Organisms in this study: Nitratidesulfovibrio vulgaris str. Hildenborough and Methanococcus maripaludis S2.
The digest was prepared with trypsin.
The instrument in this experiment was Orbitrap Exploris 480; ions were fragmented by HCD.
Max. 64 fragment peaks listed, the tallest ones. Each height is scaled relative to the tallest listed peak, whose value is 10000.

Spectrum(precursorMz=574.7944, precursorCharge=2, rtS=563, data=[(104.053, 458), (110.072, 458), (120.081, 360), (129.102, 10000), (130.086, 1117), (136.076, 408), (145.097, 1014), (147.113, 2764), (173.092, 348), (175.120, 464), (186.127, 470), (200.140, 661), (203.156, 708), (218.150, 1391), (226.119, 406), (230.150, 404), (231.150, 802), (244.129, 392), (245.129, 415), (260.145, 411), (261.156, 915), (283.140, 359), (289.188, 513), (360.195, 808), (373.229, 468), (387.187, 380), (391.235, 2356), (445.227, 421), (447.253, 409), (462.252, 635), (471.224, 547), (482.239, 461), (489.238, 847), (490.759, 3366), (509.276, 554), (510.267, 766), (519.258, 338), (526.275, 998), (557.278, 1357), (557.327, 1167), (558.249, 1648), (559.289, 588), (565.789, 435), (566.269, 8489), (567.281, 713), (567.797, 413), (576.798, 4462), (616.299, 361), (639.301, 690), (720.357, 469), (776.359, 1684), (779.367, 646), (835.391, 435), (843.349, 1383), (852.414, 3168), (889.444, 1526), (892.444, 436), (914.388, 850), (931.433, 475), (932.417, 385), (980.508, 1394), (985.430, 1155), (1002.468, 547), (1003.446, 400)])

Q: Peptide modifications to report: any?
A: No, nothing to report.

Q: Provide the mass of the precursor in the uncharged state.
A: Applying (m/z − 1.00728) × 2 yields 1147.574 Da.

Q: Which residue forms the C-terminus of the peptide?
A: Lysine, symbol K.

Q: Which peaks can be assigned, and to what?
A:
147.113 → y1
218.150 → y2
639.301 → y5
776.359 → y6
889.444 → y7
445.227 → y7^2
509.276 → y8^2
260.145 → b2
373.229 → b3
931.433 → b7
1002.468 → b8
129.102 → y1-H2O
130.086 → y1-NH3
200.140 → y2-H2O
565.789 → p-H2O^2
104.053 → imm M
110.072 → imm H
136.076 → imm Y

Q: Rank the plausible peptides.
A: {"MKLHEYEAK": "firm"}

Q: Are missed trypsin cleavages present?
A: 1 missed: after K2.

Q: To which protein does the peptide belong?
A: Succinate-CoA ligase (ADP-forming), beta chain (sucC, Q6LY86, Methanococcus maripaludis), residues 1 to 9.

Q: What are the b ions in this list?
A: b2, b3, b7 and b8.